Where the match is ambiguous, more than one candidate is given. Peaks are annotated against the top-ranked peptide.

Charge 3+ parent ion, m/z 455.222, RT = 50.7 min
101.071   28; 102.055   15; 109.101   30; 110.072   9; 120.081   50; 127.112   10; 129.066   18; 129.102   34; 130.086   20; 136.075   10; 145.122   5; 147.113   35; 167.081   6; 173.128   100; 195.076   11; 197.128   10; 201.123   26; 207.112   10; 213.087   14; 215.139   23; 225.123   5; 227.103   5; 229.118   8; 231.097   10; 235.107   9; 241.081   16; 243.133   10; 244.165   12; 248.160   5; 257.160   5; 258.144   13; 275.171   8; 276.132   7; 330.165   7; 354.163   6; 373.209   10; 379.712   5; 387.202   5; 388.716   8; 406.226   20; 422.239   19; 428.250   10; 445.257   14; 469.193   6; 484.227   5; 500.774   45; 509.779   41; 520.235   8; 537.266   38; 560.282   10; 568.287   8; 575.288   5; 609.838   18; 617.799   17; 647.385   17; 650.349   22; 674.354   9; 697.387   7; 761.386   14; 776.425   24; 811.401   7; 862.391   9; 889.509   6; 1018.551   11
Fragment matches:
147.113 → y1 +K
647.385 → y6
776.425 → y7 +E
388.716 → y7++
889.509 → y8 +L
445.257 → y8++
129.102 → y1-H2O
130.086 → y1-NH3
379.712 → y7-H2O++
241.081 → b2-H2O
102.055 → a1
231.097 → a2
Interpretation: EEESLENISSVK
Confidence: 0.90
Molecular formula: C56H94N14O25 | Calculated mass: 1362.6515 Da | Matched intensity: 20% | Backbone bonds with an ion: 4 of 11 | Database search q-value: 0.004 | Organism: Homo sapiens | Observed mass: 1362.644 Da | Order taken from the database: E1-S4, N7-V11

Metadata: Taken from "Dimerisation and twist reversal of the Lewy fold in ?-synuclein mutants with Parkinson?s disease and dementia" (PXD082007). Origin (species): Homo sapiens. Recorded for this sample: material: brain; extract: sarkosyl-insoluble fraction; method: label-free LC-MS/MS, Q Exactive Plus. Digestion was done with trypsin. Note that fragmentation was by HCD.